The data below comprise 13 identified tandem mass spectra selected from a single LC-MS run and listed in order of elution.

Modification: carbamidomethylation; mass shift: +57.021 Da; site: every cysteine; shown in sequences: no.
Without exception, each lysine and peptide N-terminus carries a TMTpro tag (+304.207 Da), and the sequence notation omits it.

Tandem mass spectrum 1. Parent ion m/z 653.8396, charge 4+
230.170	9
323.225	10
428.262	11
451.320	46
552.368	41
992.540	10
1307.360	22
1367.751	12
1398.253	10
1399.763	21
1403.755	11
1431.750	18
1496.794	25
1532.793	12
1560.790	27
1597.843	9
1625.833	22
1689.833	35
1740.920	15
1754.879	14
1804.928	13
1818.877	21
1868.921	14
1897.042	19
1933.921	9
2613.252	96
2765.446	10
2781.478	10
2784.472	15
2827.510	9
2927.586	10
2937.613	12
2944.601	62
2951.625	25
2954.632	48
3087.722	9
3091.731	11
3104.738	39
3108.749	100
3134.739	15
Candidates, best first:
1. IM(ox)GFHRPGSGAEEENQTK [high, 90%]
Molecular formula: C99[13C]14H180N28[15N]4O36S
Bonds covered: 6 of 17
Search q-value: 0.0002
Observed mass: 2611.329 Da
Marked peaks: y1+ +K (451.320) | y2+ +T (552.368) | b11+ (1431.750) | b12+ +E (1560.790) | b13+ +E (1689.833) | b14+ +E (1818.877) | b11-CH4SO+ (1367.751) | b12-CH4SO+ (1496.794) | b13-CH4SO+ (1625.833) | b14-CH4SO+ (1754.879) | b15-CH4SO+ (1868.921) | a11+ (1403.755) | a12+ (1532.793)

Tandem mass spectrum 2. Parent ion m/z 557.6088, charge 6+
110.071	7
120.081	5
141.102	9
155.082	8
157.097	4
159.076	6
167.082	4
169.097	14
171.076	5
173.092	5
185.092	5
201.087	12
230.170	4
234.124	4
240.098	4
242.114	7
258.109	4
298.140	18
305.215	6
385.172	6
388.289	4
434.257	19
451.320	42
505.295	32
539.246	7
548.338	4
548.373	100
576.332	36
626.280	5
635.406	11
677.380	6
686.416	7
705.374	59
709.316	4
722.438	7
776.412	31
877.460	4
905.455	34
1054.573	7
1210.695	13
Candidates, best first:
1. EAAEAEPAEPGSPSAETEGASASSTSSPK [high, 90%]
Molecular formula: C126[13C]14H224N32[15N]4O57
Bonds covered: 10 of 28
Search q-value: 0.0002
Protein: Myristoylated alanine-rich C-kinase substrate (Marcks, P30009)
Organism: Rattus norvegicus
Observed mass: 3339.609 Da
Marked peaks: y1+ +K (451.320) | y2+ +P (548.373) | y3+ +S (635.406) | y4+ +S (722.438) | b1+ +E (434.257) | b2+ +A (505.295) | b3+ +A (576.332) | b4+ +E (705.374) | b5+ +A (776.412) | b6+ +E (905.455) | a3+ (548.338) | a4+ (677.380) | a6+ (877.460) | internal-PA-CO (141.102) | internal-PG (155.082) | internal-SP-CO (157.097) | internal-SA (159.076) | internal-SP-H2O (167.082) | internal-PA (169.097) | internal-AE-CO (173.092) | internal-SP (185.092) | internal-AE (201.087) | internal-EGA-H2O (240.098) | internal-PGS (242.114) | internal-EGA (258.109) | internal-AEP (298.140) | internal-PSAE (385.172) | internal-PAEPGS (539.246) | cleaved tag (305.215)

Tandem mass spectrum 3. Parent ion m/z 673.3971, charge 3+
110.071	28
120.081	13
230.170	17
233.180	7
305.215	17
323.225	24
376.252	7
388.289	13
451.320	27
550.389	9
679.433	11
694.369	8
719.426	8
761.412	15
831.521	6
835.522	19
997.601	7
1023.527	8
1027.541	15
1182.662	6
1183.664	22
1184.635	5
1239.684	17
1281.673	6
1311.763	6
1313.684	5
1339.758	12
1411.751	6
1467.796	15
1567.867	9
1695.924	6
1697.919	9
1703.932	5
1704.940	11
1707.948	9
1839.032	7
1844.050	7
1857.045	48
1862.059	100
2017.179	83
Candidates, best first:
1. KMEADGVEVK [very high, 99%]
Molecular formula: C70[13C]21H155N15[15N]6O26S
Bonds covered: 6 of 9
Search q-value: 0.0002
Observed mass: 2017.169 Da
Marked peaks: y1+ +K (451.320) | y2+ +V (550.389) | y3+ +E (679.433) | y5+ +GV (835.522) | y9+ (1281.673) | b3+ +KME (997.601) | b5+ +AD (1183.664) | b7+ +GV (1339.758) | b9+ +EV (1567.867) | a7+ (1311.763) | cleaved tag (305.215)

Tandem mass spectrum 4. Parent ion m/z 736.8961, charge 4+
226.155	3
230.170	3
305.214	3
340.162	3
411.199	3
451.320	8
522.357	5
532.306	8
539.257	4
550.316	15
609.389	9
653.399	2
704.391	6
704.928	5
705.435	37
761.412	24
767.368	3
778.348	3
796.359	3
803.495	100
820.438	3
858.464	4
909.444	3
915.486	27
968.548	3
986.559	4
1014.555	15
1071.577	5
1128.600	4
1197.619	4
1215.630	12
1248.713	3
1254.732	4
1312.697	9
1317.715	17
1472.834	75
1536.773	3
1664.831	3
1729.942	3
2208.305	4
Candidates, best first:
1. TGSPGGPGVGGSPGGGAAGASTSLPPSAK [very high, 99%]
Molecular formula: C113[13C]14H208N32[15N]4O43
Bonds covered: 13 of 28
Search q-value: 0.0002
Protein: Cytoplasmic dynein 1 light intermediate chain 1 (Dync1li1, Q9QXU8)
Organism: Rattus norvegicus
Observed mass: 2943.555 Da
Marked peaks: y1+ +K (451.320) | y2+ +A (522.357) | y3+ +S (609.389) | y5+ +PP (803.495) | y17+ (1729.942) | b3+ +TGS (550.316) | b5+ +PG (704.391) | b6+ +G (761.412) | b7+ +P (858.464) | b8+ +G (915.486) | b9+ +V (1014.555) | b10+ +G (1071.577) | b11+ +G (1128.600) | b12+ +S (1215.630) | b3-H2O+ (532.306) | b12-H2O+ (1197.619) | b17-H2O+ (1536.773) | b19-H2O+ (1664.831) | a9+ (986.559) | internal-PGGGA (340.162) | internal-PGGGAA (411.199) | cleaved tag (305.214)

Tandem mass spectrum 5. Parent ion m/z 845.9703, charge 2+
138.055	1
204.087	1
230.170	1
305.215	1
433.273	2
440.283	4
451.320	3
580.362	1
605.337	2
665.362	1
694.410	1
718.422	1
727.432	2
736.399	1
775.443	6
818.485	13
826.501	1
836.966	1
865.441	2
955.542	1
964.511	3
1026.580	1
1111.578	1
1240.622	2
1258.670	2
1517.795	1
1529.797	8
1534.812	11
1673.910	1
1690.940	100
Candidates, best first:
1. QTMAEVFEK [high, 90%]
Molecular formula: C63[13C]14H125N13[15N]4O22S
Bonds covered: 7 of 8
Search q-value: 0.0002
Protein: SEC63 homolog, protein translocation regulator (Sec63, A0A8I5ZYJ9)
Organism: Rattus norvegicus
Observed mass: 1689.926 Da
Marked peaks: y1+ +K (451.320) | y2+ +E (580.362) | y3+ +F (727.432) | y4+ +V (826.501) | y5+ +E (955.542) | y6+ +A (1026.580) | y8+ +TM (1258.670) | b1+ +Q (433.273) | b3+ +TM (665.362) | b4+ +A (736.399) | b5+ +E (865.441) | b6+ +V (964.511) | b7+ +F (1111.578) | b8+ +E (1240.622) | prec-H2O++ (836.966) | prec+ (1690.940) | cleaved tag (305.215)

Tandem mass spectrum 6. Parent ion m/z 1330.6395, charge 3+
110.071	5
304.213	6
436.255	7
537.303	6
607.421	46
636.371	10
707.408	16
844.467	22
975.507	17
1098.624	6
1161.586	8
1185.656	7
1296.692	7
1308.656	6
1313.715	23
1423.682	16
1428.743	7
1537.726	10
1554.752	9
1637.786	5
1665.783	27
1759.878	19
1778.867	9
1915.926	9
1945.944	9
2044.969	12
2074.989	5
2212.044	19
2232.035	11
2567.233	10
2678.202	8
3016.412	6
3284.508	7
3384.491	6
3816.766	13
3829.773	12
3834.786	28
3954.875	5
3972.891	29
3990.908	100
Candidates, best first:
1. MTVAHMWFDNQIHEADTTEDQSGATFDKR [very high, 99%]
Molecular formula: C160[13C]14H263N43[15N]4O56S2
Bonds covered: 20 of 28
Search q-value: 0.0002
Protein: Sodium/potassium-transporting ATPase subunit alpha-2 (Atp1a2, P06686)
Organism: Rattus norvegicus
Observed mass: 3988.897 Da
Marked peaks: y2+ +KR (607.421) | y2++ (304.213) | y7+ (1098.624) | y8+ +S (1185.656) | y9+ +Q (1313.715) | y10+ +D (1428.743) | y13+ +TTE (1759.878) | y15+ +AD (1945.944) | y16+ +E (2074.989) | y17+ +H (2212.044) | y20+ +NQI (2567.233) | b1+ +M (436.255) | b2+ +T (537.303) | b3+ +V (636.371) | b4+ +A (707.408) | b5+ +H (844.467) | b6+ +M (975.507) | b7+ +W (1161.586) | b8+ +F (1308.656) | b9+ +D (1423.682) | b10+ +N (1537.726) | b11+ +Q (1665.783) | b12+ +I (1778.867) | b13+ +H (1915.926) | b14+ +E (2044.969) | y9-NH3+ (1296.692) | a11+ (1637.786) | immonium H (110.071)

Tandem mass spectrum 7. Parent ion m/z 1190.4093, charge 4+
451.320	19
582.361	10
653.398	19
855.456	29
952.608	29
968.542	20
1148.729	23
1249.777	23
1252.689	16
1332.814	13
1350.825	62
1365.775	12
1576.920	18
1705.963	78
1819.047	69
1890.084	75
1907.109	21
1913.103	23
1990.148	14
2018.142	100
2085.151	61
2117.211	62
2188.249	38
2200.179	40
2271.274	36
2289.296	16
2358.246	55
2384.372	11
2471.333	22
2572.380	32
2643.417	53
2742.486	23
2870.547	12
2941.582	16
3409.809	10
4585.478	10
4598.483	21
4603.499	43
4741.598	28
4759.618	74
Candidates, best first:
1. QSKPVTTPEEIAQVATISANGDKDIGNIISDAMK [very high, 99%]
Molecular formula: C182[13C]28H353N45[15N]8O67S
Bonds covered: 21 of 33
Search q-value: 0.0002
Observed mass: 4757.608 Da
Marked peaks: y1+ +K (451.320) | y2+ +M (582.361) | y3+ +A (653.398) | y5+ +SD (855.456) | y6+ +I (968.542) | y9+ +GNI (1252.689) | y10+ +I (1365.775) | y12+ +KD (1913.103) | y14+ +GD (2085.151) | b3+ +QSK (952.608) | b5+ +PV (1148.729) | b6+ +T (1249.777) | b7+ +T (1350.825) | b9+ +PE (1576.920) | b10+ +E (1705.963) | b11+ +I (1819.047) | b12+ +A (1890.084) | b13+ +Q (2018.142) | b14+ +V (2117.211) | b15+ +A (2188.249) | b16+ +T (2289.296) | b7-H2O+ (1332.814) | b16-H2O+ (2271.274) | b17-H2O+ (2384.372) | a13+ (1990.148)

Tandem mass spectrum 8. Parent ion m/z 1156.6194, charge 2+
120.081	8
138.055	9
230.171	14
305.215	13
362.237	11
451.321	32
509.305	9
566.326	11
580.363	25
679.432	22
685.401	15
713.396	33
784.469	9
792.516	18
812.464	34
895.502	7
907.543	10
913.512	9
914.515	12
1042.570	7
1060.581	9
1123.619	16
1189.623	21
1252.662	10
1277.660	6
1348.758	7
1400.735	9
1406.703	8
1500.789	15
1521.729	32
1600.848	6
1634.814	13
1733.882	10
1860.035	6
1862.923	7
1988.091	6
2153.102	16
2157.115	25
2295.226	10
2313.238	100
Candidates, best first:
1. GFGFVTFESEDIVEK [very high, 99%]
Molecular formula: C95[13C]14H164N18[15N]4O32
Bonds covered: 13 of 14
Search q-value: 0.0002
Observed mass: 2311.224 Da
Marked peaks: y1+ +K (451.321) | y2+ +E (580.363) | y3+ +V (679.432) | y4+ +I (792.516) | y5+ +D (907.543) | y7+ +SE (1123.619) | y8+ +E (1252.662) | y10+ +TF (1500.789) | b1+ +G (362.237) | b2+ +F (509.305) | b3+ +G (566.326) | b4+ +F (713.396) | b5+ +V (812.464) | b6+ +T (913.512) | b7+ +F (1060.581) | b8+ +E (1189.623) | b6-H2O+ (895.502) | b7-H2O+ (1042.570) | a4+ (685.401) | a5+ (784.469) | immonium F (120.081) | cleaved tag (305.215)

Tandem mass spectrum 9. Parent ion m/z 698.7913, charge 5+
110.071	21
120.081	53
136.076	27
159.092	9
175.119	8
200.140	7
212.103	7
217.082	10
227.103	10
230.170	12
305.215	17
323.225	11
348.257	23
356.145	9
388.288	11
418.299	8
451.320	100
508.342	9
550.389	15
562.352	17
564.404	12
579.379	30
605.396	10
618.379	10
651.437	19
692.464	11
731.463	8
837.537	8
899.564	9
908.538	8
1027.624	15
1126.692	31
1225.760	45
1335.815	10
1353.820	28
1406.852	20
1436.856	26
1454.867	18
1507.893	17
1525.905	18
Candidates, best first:
1. RPLIDQVVQTALSETQDPEEVSVTVK [high, 90%]
Molecular formula: C140[13C]14H259N35[15N]4O51
Bonds covered: 11 of 25
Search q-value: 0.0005
Protein: Clathrin heavy chain 1 (Cltc, P11442)
Organism: Rattus norvegicus
Observed mass: 3488.920 Da
Marked peaks: y1+ +K (451.320) | y2+ +V (550.389) | y3+ +T (651.437) | y5+ +SV (837.537) | b5+ (899.564) | b6+ +Q (1027.624) | b7+ +V (1126.692) | b8+ +V (1225.760) | b9+ +Q (1353.820) | b10+ +T (1454.867) | b11+ +A (1525.905) | b9-H2O+ (1335.815) | b10-H2O+ (1436.856) | b11-H2O+ (1507.893) | internal-SE (217.082) | internal-PE (227.103) | internal-PEE (356.145) | cleaved tag (305.215)

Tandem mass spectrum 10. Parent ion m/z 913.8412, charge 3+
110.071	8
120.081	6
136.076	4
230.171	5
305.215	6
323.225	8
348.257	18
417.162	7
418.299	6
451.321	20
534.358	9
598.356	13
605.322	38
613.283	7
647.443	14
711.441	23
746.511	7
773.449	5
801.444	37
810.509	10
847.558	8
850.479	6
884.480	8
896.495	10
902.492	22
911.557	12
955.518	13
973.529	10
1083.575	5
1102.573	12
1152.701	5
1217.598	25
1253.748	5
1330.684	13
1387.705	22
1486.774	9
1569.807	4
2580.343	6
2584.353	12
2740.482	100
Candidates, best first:
1. DGQPVTAEDLGVTGALTVLM(ox)K [very high, 99%]
Molecular formula: C107[13C]14H205N25[15N]4O39S
Bonds covered: 15 of 20
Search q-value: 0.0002
Observed mass: 2738.502 Da
Marked peaks: y1+ +K (451.321) | y2+ +M(ox) (598.356) | y3+ +L (711.441) | y4+ +V (810.509) | y5+ +T (911.557) | y8+ +GAL (1152.701) | y9+ +T (1253.748) | b3+ +DGQ (605.322) | b5+ +PV (801.444) | b6+ +T (902.492) | b7+ +A (973.529) | b8+ +E (1102.573) | b9+ +D (1217.598) | b10+ +L (1330.684) | b11+ +G (1387.705) | b12+ +V (1486.774) | y2-CH4SO+ (534.358) | y3-CH4SO+ (647.443) | y4-CH4SO+ (746.511) | y5-CH4SO+ (847.558) | b6-H2O+ (884.480) | b7-H2O+ (955.518) | b13-H2O+ (1569.807) | a5+ (773.449) | internal-TAED (417.162) | internal-PVTAED (613.283) | cleaved tag (305.215)

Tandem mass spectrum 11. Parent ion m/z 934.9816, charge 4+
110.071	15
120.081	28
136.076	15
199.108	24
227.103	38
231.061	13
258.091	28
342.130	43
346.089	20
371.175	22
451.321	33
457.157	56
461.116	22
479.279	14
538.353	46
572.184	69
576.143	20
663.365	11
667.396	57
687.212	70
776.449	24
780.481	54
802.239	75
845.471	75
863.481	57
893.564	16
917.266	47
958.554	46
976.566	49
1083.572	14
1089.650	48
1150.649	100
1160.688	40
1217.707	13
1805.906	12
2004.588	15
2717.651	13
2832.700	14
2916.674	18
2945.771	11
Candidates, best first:
1. SSPSLSILAGGQCNESVGYFVEPCIIESK [very high, 99%]
Molecular formula: C151[13C]14H264N36[15N]4O53S2
Bonds covered: 15 of 28
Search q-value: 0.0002
Observed mass: 3735.897 Da
Marked peaks: y1+ +K (451.321) | y2+ +S (538.353) | y3+ +E (667.396) | y4+ +I (780.481) | y5+ +I (893.564) | y7+ +PC (1150.649) | b2+ +SS (479.279) | b4+ +PS (663.365) | b5+ +L (776.449) | b6+ +S (863.481) | b7+ +I (976.566) | b8+ +L (1089.650) | b9+ +A (1160.688) | b10+ +G (1217.707) | b15+ (1805.906) | b6-H2O+ (845.471) | b7-H2O+ (958.554) | internal-EP-CO (199.108) | internal-EP (227.103) | internal-PC (258.091) | internal-PCI (371.175) | immonium F (120.081) | immonium Y (136.076)

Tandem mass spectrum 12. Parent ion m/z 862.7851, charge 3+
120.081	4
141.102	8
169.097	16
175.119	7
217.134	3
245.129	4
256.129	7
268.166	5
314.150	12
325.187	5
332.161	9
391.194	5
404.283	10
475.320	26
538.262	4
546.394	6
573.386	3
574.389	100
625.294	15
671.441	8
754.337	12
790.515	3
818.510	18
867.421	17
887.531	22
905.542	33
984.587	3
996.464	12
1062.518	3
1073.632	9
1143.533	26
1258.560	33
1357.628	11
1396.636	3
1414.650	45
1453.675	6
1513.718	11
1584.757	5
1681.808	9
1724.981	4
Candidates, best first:
1. VAVPFSPAVGVDFELESFSER [very high, 99%]
Molecular formula: C113[13C]7H181N25[15N]2O36
Bonds covered: 19 of 20
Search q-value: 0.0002
Protein: Carboxypeptidase E (Cpe, P15087)
Organism: Rattus norvegicus
Observed mass: 2585.333 Da
Marked peaks: y1+ +R (175.119) | y3+ +SE (391.194) | y4+ +F (538.262) | y5+ +S (625.294) | y6+ +E (754.337) | y7+ +L (867.421) | y8+ +E (996.464) | y9+ +F (1143.533) | y10+ +D (1258.560) | y11+ +V (1357.628) | y12+ +G (1414.650) | y13+ +V (1513.718) | y14+ +A (1584.757) | y15+ +P (1681.808) | b1+ +V (404.283) | b2+ +A (475.320) | b3+ +V (574.389) | b4+ +P (671.441) | b5+ +F (818.510) | b6+ +S (905.542) | b8+ +PA (1073.632) | y12-H2O+ (1396.636) | b6-H2O+ (887.531) | b7-H2O+ (984.587) | a3+ (546.394) | a5+ (790.515) | internal-PA-CO (141.102) | internal-PA (169.097) | internal-PF-CO (217.134) | internal-PF (245.129) | internal-SPA (256.129) | internal-AVP (268.166) | internal-PFS-H2O (314.150) | internal-PAVG (325.187) | internal-PFS (332.161) | immonium F (120.081)

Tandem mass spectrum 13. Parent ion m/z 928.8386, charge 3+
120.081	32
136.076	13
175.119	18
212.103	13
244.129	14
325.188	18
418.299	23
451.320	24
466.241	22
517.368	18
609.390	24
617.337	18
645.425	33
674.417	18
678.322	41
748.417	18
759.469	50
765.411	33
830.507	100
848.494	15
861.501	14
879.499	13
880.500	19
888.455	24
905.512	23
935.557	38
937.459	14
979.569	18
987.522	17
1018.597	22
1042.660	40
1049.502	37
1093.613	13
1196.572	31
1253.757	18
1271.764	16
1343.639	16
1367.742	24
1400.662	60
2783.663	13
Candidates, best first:
1. IVQNAVIQTIGFFGSNLPDYQR [very high, 99%]
Molecular formula: C121[13C]7H199N31[15N]2O36
Bonds covered: 14 of 21
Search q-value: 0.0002
Protein: EFR3 homolog A (Efr3a, A0ABK0LXL3)
Organism: Rattus norvegicus
Observed mass: 2783.494 Da
Marked peaks: y1+ +R (175.119) | y3+ +YQ (466.241) | y5+ +PD (678.322) | y9+ (1049.502) | y10+ +F (1196.572) | y11+ +F (1343.639) | y12+ +G (1400.662) | b1+ +I (418.299) | b2+ +V (517.368) | b3+ +Q (645.425) | b4+ +N (759.469) | b5+ +A (830.507) | b7+ +VI (1042.660) | b9+ +QT (1271.764) | b9-H2O+ (1253.757) | internal-NLP (325.188) | immonium F (120.081) | immonium Y (136.076)

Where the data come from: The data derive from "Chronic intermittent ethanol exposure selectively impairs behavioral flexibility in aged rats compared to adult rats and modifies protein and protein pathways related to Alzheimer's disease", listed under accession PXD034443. The sample under study is from Rattus norvegicus. Experimental condition: material: hippocampus; time: young adult (8 weeks old at start); tmt mix: ethanol gavage and water gavage rats; fraction: 3. Enzymatic digestion was performed using trypsin. Instrument = Q Exactive HF.